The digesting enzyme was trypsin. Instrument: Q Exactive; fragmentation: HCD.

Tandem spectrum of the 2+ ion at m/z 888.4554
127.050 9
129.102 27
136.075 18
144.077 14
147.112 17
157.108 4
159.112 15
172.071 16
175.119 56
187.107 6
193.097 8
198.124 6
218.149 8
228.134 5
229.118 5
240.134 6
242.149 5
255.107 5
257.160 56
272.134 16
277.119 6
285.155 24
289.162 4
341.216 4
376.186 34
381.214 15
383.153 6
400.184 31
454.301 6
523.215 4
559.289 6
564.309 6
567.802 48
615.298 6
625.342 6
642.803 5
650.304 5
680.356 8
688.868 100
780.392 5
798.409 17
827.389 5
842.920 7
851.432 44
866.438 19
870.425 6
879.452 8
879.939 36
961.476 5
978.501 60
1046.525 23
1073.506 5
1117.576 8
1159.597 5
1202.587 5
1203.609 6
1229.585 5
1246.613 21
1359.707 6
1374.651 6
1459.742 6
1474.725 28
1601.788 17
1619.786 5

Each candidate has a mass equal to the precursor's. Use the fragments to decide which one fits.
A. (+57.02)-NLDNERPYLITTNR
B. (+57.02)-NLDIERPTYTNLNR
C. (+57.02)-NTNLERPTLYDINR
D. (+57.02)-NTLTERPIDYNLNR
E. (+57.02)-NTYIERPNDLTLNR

Answer: B

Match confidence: strong, 85%
Assignments: 136.075: imm Y | 144.077: a1 | 157.108: y1-18 | 172.071: b1 | 175.119: y1 | 228.134: internal NL | 229.118: internal LD | 257.160: a2 | 272.134: y2-17 | 285.155: b2 | 289.162: y2 | 383.153: b3-17 | 400.184: b3 | 559.289: y9-17(2+) | 567.802: y9(2+) | 680.356: y11-17(2+) | 688.868: y11(2+) | 780.392: y6 | 798.409: b6 | 879.452: p-18(2+) | 879.939: p-17(2+) | 961.476: y8-17 | 978.501: y8 | 1117.576: y9-17 | 1246.613: y10-17 | 1359.707: y11-17 | 1374.651: b11 | 1474.725: y12-17 | 1601.788: b13